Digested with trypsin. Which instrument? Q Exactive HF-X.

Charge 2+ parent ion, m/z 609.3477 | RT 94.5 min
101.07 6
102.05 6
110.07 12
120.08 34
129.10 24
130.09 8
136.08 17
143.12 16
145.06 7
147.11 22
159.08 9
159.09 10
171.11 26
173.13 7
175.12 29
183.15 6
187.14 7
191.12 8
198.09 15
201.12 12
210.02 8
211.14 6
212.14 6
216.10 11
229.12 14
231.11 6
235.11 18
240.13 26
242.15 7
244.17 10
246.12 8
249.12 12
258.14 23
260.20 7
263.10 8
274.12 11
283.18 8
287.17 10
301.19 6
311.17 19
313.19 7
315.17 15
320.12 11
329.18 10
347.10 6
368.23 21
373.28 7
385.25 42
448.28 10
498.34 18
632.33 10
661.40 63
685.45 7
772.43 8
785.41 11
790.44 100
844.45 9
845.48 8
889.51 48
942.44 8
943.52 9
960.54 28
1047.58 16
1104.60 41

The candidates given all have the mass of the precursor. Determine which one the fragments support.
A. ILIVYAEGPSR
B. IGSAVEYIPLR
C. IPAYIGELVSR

Answer: B

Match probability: 0.99
Fragment ions: 102.05 [immonium E], 136.08 [immonium Y], 143.12 [a2], 145.06 [GS internal], 159.08 [SA internal], 171.11 [b2], 175.12 [y1], 183.15 [IP-CO internal], 198.09 [GSA-H2O internal], 201.12 [VE-CO internal], 211.14 [IP internal], 216.10 [GSA internal], 229.12 [VE internal], 240.13 [b3-H2O], 258.14 [b3], 301.19 [a4], 311.17 [b4-H2O], 315.17 [GSAV internal], 329.18 [b4], 368.23 [y3-NH3], 385.25 [y3], 498.34 [y4], 661.40 [y5], 772.43 [y6-H2O], 790.44 [y6], 889.51 [y7], 943.52 [y8-NH3], 960.54 [y8], 1047.58 [y9], 1104.60 [y10]